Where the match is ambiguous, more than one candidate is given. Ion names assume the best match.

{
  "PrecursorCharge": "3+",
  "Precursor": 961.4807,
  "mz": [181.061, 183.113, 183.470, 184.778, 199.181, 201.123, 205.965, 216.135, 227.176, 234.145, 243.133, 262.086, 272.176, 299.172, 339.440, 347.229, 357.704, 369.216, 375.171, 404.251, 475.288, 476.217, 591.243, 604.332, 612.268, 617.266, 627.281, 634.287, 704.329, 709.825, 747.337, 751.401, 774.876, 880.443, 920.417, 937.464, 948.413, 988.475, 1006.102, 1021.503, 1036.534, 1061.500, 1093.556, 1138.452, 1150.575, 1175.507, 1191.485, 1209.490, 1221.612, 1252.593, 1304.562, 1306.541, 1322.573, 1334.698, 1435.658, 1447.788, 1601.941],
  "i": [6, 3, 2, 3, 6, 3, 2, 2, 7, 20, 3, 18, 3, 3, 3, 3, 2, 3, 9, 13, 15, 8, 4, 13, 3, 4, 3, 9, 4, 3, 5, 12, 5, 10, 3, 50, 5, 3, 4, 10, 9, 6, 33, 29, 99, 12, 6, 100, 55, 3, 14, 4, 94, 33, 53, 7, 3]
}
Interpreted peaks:
183.113 int(IS-H2O)
199.181 int(IL-CO)
201.123 int(IS)
216.135 y2-H2O
227.176 int(IL)
234.145 y2
262.086 b2
299.172 int(IAGG)
347.229 y3
375.171 b3
404.251 y4
475.288 y5
476.217 b4
604.332 y6
617.266 b6-NH3
634.287 b6
751.401 y7
880.443 y8
920.417 b9
937.464 y9
1036.534 y10
1093.556 y11
1138.452 b11
1150.575 y12
1191.485 b12-H2O
1209.490 b12
1221.612 y13
1304.562 b13-H2O
1322.573 b13
1334.698 y14
1435.658 b14
1447.788 y15
Peptide call: NM(+15.99)ITGTSQADCAILIIAGGVGEFEAGISK
Confidence: 0.99
Modified residues: oxidation on M2
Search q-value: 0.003
Source protein: Elongation factor 1-alpha (TEF1, P02994)
Location: 101-129

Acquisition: organism=Saccharomyces cerevisiae. The digest was prepared with trypsin. Data were collected on Orbitrap Fusion Lumos. Peaks come from MaxQuant's processed lists, in which most multiply charged fragments are given as 1+.